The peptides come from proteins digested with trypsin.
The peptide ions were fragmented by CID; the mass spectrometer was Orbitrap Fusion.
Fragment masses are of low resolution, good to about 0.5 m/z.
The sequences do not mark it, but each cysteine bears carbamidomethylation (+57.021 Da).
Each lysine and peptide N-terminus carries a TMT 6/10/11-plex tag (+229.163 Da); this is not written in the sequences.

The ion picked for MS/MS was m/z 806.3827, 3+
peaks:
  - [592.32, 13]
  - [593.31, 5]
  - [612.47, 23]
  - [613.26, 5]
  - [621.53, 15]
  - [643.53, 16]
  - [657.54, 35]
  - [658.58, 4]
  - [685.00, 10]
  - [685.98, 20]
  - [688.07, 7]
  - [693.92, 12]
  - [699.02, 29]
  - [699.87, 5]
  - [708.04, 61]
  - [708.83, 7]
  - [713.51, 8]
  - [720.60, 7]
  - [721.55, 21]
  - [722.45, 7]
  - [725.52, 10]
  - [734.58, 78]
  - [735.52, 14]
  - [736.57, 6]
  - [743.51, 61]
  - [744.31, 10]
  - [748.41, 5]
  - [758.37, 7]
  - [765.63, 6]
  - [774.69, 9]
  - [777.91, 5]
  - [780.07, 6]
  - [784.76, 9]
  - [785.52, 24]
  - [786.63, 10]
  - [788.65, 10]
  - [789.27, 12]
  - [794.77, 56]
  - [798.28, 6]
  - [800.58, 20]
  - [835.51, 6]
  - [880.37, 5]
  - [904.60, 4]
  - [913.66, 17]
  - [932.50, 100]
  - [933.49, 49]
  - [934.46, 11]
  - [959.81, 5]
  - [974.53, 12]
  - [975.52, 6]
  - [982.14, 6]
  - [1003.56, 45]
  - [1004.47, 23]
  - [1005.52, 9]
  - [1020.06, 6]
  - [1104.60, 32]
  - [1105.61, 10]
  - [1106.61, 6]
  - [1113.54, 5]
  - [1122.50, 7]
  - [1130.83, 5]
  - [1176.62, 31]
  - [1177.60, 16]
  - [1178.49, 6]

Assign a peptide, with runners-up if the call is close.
{"AAGAGGSGSESDHTAPSGVGSSWR": "99%"}

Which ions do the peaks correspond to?
ion	m/z
y5+	592.32
y5+ 13C	593.31
y12-H2O++	612.47
y12++	621.53
b13++	657.54
b14-H2O++	699.02
b14++	708.04
y14-H2O++	713.51
b15-H2O++	734.58
b15++	743.51
y7+	748.41
b8+	758.37
precursor-H2O+++	800.58
b19++	913.66
y9+	932.50
y9+ 13C	933.49
b10+	974.53
b10+ 13C	975.52
y10+	1003.56
y10+ 13C	1004.47
y11+	1104.60
y11+ 13C	1105.61
b12+	1176.62
b12+ 13C	1177.60

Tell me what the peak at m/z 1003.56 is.
The ion observed at m/z 1003.56 is y10+. It represents the last 10 residues (APSGVGSSWR), charge 1+.

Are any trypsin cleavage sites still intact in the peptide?
No.

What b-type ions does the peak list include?
b8, b10, b12, b13, b14, b15 and b19.

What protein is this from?
Segment polarity protein dishevelled homolog DVL-1 (DVL1, O14640), residues 594 to 617.